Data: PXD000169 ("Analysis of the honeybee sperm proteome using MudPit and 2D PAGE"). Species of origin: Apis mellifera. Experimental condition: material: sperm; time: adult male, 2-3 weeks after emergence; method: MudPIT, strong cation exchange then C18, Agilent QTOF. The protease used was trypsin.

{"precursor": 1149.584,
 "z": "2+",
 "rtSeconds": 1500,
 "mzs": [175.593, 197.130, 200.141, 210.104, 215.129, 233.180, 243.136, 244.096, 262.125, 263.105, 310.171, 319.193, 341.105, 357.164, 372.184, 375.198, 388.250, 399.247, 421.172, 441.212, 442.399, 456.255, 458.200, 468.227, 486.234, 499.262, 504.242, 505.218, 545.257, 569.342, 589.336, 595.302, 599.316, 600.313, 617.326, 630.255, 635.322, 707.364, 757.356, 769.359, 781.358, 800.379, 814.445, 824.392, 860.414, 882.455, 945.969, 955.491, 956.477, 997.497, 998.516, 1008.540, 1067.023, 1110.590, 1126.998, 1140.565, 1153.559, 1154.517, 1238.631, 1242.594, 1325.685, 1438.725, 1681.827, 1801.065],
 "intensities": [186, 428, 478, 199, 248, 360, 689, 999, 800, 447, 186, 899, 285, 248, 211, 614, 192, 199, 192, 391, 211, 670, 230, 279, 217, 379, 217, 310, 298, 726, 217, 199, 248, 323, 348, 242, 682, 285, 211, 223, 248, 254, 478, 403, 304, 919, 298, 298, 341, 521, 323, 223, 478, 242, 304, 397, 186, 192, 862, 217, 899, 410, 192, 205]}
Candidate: ELFNLQDISQIDPSELHATK 99%
PTMs: none
Formula: C101H160N26O35
Calculated mass: 2297.1539 Da
Bond coverage: 12 of 19
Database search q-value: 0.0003
Organism: Apis mellifera
Order not fixed by the main ion series: E1-L2, F3-N4, Q6-D7, P13-E15, A18-K20
What each peak is: 243.14 [b2] | 244.10 [QD internal] | 319.19 [y3] | 372.18 [b3-18] | 375.20 [LFN internal] | 456.26 [y4] | 486.23 [b4-18] | 504.24 [b4] | 569.34 [y5] | 589.34 [a5] | 599.32 [b5-18] | 600.31 [b5-17] | 617.33 [b5] | 860.41 [b7] | 882.46 [y8] | 945.97 [y17-18^2] | 955.49 [b8-18] | 956.48 [b8-17] | 997.50 [y9] | 998.52 [y9 iso1] | 1110.59 [y10] | 1140.57 [prec-18^2] | 1238.63 [y11] | 1325.69 [y12] | 1438.73 [y13] | 1681.83 [y15]